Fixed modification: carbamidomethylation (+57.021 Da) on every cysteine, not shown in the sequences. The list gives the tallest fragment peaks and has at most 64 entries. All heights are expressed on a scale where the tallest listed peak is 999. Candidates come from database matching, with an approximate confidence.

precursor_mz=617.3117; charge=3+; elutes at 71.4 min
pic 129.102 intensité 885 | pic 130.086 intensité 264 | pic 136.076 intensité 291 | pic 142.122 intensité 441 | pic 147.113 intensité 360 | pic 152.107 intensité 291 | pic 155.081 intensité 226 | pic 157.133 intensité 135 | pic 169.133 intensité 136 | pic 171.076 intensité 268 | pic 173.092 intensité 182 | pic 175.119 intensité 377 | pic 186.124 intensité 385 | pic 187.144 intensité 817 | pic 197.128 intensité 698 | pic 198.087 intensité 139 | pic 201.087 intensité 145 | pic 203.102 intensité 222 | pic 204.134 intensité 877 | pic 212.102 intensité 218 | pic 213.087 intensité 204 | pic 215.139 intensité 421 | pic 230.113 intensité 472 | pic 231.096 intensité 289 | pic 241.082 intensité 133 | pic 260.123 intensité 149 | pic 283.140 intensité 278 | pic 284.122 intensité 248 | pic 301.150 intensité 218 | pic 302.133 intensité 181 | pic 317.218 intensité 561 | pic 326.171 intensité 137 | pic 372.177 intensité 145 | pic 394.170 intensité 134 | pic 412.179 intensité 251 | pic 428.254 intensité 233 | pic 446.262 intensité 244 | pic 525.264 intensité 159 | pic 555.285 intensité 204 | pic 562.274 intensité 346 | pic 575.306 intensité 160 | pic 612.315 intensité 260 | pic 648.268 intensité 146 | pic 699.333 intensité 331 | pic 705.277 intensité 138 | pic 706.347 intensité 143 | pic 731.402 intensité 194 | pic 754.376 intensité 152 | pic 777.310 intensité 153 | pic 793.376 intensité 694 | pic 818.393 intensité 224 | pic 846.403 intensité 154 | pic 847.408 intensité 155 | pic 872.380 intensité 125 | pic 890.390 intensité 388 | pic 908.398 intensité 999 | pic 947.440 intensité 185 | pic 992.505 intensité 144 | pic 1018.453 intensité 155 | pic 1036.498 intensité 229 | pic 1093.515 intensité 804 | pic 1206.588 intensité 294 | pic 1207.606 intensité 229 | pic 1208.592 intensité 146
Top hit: LTEATQLGKDSMEELGK
Estimated confidence: confident, 99%
PTMs: none
Molecular formula: C77H132N20O30S
Calculated mass: 1848.9139 Da
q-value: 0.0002
Protein match: Fibroblast growth factor-binding protein 2 (FGFBP2, Q9BYJ0)
Taxon: Homo sapiens
Observed mass: 1848.913 Da
Matched peaks: 129.102 (y1-18), 130.086 (y1-17), 147.113 (y1), 155.081 (int(AT-18)), 173.092 (int(AT)), 186.124 (y2-18), 187.144 (a2), 197.128 (b2-18), 201.087 (int(EA)), 203.102 (int(TE-28)), 204.134 (y2), 212.102 (int(TQ-18)), 213.087 (int(TE-18)), 215.139 (b2), 230.113 (int(TQ)), 231.096 (int(TE)), 283.140 (int(ATQ-18)), 284.122 (int(TEA-18)), 301.150 (int(ATQ)), 302.133 (int(TEA)), 317.218 (y3), 326.171 (b3-18), 372.177 (int(EEL)), 428.254 (y4-18), 446.262 (y4), 575.306 (y5), 706.347 (y6), 793.376 (y7), 818.393 (y15^2+), 890.390 (y8-18), 908.398 (y8), 1036.498 (y9), 1093.515 (y10), 1206.588 (y11)

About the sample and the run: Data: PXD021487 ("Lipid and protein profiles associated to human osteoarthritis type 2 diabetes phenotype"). This one is from Homo sapiens. Sample conditions: material: cartilage tissue; clinical group: osteoarthritis; extract: tryptic peptide digest. The protease here was trypsin. MS/MS on Q Exactive, fragmentation by HCD.